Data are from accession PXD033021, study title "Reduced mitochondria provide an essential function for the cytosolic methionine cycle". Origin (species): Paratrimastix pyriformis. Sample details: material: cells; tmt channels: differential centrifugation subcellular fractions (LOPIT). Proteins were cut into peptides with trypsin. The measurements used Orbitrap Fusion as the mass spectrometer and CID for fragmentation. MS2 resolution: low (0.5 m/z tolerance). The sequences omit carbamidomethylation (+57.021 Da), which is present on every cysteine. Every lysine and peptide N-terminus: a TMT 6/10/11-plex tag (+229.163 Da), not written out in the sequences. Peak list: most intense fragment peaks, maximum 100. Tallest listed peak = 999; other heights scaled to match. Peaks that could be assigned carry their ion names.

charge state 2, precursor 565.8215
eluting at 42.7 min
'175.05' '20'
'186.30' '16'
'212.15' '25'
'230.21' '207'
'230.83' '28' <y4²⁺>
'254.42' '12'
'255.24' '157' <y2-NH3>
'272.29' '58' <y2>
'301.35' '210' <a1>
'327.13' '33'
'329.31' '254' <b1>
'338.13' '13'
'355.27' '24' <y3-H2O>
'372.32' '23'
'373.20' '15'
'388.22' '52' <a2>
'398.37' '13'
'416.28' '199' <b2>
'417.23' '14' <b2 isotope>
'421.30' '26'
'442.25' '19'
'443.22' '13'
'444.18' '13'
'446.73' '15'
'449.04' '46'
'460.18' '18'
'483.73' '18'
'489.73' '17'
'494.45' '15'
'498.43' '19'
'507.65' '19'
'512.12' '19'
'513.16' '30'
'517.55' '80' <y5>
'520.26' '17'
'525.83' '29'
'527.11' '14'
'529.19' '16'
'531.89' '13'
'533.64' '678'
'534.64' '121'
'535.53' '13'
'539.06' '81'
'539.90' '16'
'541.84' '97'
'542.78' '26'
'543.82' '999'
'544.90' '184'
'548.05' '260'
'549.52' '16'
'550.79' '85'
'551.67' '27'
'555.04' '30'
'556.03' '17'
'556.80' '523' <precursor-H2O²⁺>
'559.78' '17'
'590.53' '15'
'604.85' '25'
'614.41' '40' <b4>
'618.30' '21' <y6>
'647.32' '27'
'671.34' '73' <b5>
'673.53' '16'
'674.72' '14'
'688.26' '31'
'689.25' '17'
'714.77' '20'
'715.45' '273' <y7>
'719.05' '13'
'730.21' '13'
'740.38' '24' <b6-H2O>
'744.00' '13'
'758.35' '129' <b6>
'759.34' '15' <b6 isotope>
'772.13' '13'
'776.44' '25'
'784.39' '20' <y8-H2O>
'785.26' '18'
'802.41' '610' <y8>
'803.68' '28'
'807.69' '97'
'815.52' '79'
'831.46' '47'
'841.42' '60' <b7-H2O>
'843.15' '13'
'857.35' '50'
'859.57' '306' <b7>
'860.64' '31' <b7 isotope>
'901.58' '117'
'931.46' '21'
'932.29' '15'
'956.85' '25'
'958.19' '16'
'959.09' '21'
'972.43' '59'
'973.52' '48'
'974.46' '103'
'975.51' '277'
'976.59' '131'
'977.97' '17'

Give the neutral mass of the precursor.
Computed: 1129.628 Da. Method: (m/z − 1.00728) × 2.

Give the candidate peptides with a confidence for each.
VSPTGSTPR, very strong

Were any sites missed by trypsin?
No missed cleavages.

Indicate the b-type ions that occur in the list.
b1, b2, b4, b5, b6 and b7.